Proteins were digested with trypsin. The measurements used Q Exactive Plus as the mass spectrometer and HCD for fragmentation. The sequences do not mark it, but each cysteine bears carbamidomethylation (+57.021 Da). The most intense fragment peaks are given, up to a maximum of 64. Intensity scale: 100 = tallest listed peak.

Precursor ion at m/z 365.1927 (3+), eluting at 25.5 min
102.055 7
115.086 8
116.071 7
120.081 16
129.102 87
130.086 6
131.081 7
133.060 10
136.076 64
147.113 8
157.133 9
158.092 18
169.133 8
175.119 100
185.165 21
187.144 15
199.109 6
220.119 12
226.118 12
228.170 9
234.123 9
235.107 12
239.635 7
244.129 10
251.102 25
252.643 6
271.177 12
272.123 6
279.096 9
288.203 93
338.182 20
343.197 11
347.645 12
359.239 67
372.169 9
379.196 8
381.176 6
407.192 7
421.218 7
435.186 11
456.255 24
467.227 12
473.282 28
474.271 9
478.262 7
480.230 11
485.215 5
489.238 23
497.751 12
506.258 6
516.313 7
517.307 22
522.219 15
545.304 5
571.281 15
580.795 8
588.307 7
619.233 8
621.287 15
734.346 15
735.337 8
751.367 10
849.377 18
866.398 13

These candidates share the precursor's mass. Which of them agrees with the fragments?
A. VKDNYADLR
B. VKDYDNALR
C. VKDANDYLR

Option B.

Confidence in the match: 99%
Peak annotations:
175.12,y1+ +R
288.20,y2+ +L
359.24,y3+ +A
473.28,y4+ +N
588.31,y5+ +D
751.37,y6+ +Y
866.40,y7+ +D
497.75,y8++ +K
228.17,b2+ +VK
343.20,b3+ +D
506.26,b4+ +Y
621.29,b5+ +D
735.34,b6+ +N
158.09,y1-NH3+
271.18,y2-NH3+
456.26,y4-NH3+
571.28,y5-NH3+
734.35,y6-NH3+
849.38,y7-NH3+
489.24,b4-NH3+
478.26,a4+
244.13,internal-KD
251.10,internal-DY-CO
279.10,internal-DY
407.19,internal-KDY
522.22,internal-KDYD
136.08,imm(Y)